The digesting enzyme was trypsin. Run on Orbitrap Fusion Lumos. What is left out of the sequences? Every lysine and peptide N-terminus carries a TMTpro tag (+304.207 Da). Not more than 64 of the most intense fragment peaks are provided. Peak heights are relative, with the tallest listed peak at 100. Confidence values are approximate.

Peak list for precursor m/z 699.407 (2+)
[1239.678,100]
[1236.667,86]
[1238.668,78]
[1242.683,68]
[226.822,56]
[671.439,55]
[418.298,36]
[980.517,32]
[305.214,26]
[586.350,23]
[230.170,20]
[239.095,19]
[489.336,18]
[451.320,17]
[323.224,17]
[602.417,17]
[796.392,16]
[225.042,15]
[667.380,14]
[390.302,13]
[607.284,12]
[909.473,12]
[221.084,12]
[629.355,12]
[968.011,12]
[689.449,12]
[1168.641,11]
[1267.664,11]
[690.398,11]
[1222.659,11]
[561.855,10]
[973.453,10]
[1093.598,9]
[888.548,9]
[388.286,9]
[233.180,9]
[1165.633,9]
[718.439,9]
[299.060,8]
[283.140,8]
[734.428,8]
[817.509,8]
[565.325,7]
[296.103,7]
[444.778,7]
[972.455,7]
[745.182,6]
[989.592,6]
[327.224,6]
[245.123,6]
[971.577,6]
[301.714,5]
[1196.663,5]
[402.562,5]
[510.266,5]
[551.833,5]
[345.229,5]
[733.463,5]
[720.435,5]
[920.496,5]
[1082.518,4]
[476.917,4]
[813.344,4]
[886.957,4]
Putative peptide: LAISQATFSR - 0.99
Modified residues: only the fixed ones
Elemental formula: C56[13C]7H105N15[15N]2O18
Calculated mass: 1396.7999 Da
Share of listed intensity explained: 27%
Backbone bonds with an ion: 7 of 9
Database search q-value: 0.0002
Observed mass: 1396.799 Da
Fragment assignments:
- y2-NH3, 245.123
- cleaved tag, 305.214
- a1, 390.302
- b1, 418.298
- b2, 489.336
- y4, 510.266
- b3, 602.417
- b4-H2O, 671.439
- b4, 689.449
- precursor-H2O++, 690.398
- y7, 796.392
- b5, 817.509
- b6, 888.548
- y8, 909.473
- b7-H2O, 971.577
- y9, 980.517
- b7, 989.592